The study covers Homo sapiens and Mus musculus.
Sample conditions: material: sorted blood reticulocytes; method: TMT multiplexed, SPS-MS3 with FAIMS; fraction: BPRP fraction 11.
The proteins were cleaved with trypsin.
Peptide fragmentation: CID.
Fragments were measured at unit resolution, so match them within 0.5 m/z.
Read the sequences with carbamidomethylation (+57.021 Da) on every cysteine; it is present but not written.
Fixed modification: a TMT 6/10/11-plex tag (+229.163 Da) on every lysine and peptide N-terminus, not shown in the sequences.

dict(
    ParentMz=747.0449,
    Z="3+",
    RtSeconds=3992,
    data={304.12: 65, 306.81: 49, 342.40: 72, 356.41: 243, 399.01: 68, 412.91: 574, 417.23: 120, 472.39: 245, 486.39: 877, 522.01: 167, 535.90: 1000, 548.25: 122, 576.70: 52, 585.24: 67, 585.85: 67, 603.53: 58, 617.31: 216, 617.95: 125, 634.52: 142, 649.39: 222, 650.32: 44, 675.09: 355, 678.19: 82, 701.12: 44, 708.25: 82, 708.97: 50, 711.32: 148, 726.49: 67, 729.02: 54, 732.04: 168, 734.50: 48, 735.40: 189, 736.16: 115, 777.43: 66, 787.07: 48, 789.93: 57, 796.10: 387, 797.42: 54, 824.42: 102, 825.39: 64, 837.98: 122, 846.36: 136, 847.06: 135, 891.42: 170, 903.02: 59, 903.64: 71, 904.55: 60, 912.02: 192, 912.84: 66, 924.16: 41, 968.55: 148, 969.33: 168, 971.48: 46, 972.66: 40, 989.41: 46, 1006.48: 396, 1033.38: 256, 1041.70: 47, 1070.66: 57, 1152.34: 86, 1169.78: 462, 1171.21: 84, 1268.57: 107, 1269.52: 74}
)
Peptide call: MHGGVLFVYDNQTMLER [99%]
Modifications: only the fixed ones
Cleavages seen: 13 of 16
Source protein: AMP deaminase 3 (Ampd3, O08739)
Location: 223-239
Observed mass: 2238.113 Da
Peak assignments:
mz,ion
304.12,y2
417.23,y3
548.25,y4
649.39,y5
777.43,y6
891.42,y7
1006.48,y8
585.24,y9++
1268.57,y10
708.25,y11++
306.81,b4++
711.32,b5
356.41,b5++
824.42,b6
412.91,b6++
971.48,b7
486.39,b7++
1070.66,b8
535.90,b8++
617.31,b9++
675.09,b10++
732.04,b11++
796.10,b12++
846.36,b13++
912.02,b14++
968.55,b15++
1033.38,b16++
989.41,y8-NH3
787.07,b12-H2O++
903.02,b14-H2O++
650.32,y5 M+1
825.39,b6 M+1
1269.52,y10 M+1